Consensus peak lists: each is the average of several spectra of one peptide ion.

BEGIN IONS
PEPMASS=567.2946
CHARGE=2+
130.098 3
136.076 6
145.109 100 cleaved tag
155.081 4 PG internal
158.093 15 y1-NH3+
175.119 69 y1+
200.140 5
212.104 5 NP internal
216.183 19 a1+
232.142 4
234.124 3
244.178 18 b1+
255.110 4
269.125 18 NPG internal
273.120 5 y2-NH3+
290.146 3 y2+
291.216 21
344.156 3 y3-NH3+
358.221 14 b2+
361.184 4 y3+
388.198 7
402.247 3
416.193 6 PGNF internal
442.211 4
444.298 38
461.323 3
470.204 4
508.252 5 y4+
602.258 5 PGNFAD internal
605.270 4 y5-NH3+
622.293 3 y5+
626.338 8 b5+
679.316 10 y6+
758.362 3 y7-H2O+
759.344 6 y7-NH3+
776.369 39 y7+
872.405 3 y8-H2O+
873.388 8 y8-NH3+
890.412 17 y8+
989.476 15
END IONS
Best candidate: [iTRAQ4plex]-VNPGNFADR
Assignment confidence: 0.99
Share of listed intensity explained: 76%
Backbone bonds with an ion: 8 of 8
Protein: 4-hydroxy-3-methylbut-2-en-1-yl diphosphate synthase (ferredoxin), chloroplastic (ISPG, F4K0E8)
Residues: 186-194
Protein's organism: Arabidopsis thaliana
Order not shown by the fragments: none

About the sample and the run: In terms of species, the sample is from Arabidopsis thaliana. Fragmentation technique: HCD.